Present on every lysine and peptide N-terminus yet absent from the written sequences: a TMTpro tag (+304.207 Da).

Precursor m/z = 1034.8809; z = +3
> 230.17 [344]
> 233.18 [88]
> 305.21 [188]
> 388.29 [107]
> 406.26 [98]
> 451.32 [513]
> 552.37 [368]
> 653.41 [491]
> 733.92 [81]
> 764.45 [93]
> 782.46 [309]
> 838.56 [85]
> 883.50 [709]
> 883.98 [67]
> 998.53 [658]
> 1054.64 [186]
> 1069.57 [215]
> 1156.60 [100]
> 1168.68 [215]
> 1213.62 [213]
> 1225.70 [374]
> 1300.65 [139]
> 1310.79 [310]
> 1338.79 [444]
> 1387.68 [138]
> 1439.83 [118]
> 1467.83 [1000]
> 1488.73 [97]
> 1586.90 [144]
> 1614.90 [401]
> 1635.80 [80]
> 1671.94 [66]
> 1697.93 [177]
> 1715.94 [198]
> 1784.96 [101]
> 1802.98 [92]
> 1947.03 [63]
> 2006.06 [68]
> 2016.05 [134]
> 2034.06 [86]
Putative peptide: TKSENGLEFTSSGSAN[+0.9840]TETTK
Confidence in the match: secure, 99%
Error: +0.7 ppm | Matched intensity: 92% | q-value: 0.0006 | From protein: Non-selective voltage-gated ion channel VDAC1 (Vdac1, Q60932) | Taxon: Mus musculus | Stretches of unproven order: S3-E4
What each peak is: y1 451.32, y2 552.37, y3 653.41, y4 782.46, y5 883.50, y6 998.53, y7 1069.57, y8 1156.60, y9 1213.62, y10 1300.65, y11 1387.68, y12 1488.73, y13 1635.80, b1 406.26, b2 838.56, b4 1054.64, b5 1168.68, b6 1225.70, b7 1338.79, b8 1467.83, b9 1614.90, b10 1715.94, b11 1802.98, b13 1947.03, b14 2034.06, y4-H2O 764.45, b10-H2O 1697.93, b11-H2O 1784.96, b14-H2O 2016.05, a7 1310.79, a8 1439.83, a9 1586.90, a14 2006.06, intact tag 305.21

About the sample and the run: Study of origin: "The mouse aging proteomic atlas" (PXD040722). The sample was prepared from Mus musculus. Sample conditions: strain: C57BL/6J; genotype: wild type; mixed in run: ages 6, 15, 24 and 30 months. Digestion of the proteins employed trypsin. Tandem mass spectra were obtained on Orbitrap Fusion Lumos.